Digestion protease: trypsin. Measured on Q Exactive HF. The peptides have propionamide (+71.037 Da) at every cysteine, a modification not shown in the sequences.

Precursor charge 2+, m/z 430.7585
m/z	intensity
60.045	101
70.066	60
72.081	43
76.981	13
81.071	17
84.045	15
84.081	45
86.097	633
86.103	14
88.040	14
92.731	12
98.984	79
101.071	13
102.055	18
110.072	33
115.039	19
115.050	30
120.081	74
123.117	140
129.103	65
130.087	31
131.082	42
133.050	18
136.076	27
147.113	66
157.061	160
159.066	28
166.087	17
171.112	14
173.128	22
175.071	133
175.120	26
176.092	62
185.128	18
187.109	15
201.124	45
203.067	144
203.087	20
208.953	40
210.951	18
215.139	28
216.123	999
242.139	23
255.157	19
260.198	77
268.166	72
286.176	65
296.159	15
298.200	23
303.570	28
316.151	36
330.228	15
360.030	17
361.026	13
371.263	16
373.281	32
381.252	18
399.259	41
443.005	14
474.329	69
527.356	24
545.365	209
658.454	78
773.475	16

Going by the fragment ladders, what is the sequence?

A precursor at m/z 430.7585 with charge 2+ means a neutral mass of 859.502 Da.

The y ladder begins at 19.018 (water plus a proton) and is read from the C-terminus:
y1 147.113: +128.095 = K
y2 260.198: +113.085 = L/I
y3 373.281: +113.083 = L/I
y4 474.329: +101.048 = T
y5 545.365: +71.036 = A
y6 658.454: +113.089 = L/I
y7 773.475: +115.021 = D
From the last y ion to the intact peptide (MH+): 87.03 = S

With a proton (1.007) as the starting point, the b ladder from the N-terminus reads:
b2 203.067: +202.060 = perhaps A + M, or D + S (order unknown)
b3 316.151: +113.084 = L/I

Peptide matched to the spectrum: SDIATLLK, computed mass 859.501 Da. Caveat: nothing in these steps tells L from I.

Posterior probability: 0.99
Peak annotations: 147.11 is y1, 260.20 is y2, 373.28 is y3, 474.33 is y4, 545.37 is y5, 658.45 is y6, 773.48 is y7, 203.07 is b2, 316.15 is b3, 129.10 is y1-H2O, 130.09 is y1-NH3, 527.36 is y5-H2O, 60.05 is a1, 175.07 is a2, 268.17 is internal IAT-H2O, 286.18 is internal IAT, 399.26 is internal IATL, 84.08 is K-NH3 immonium, 86.10 is L/I immonium, 88.04 is D immonium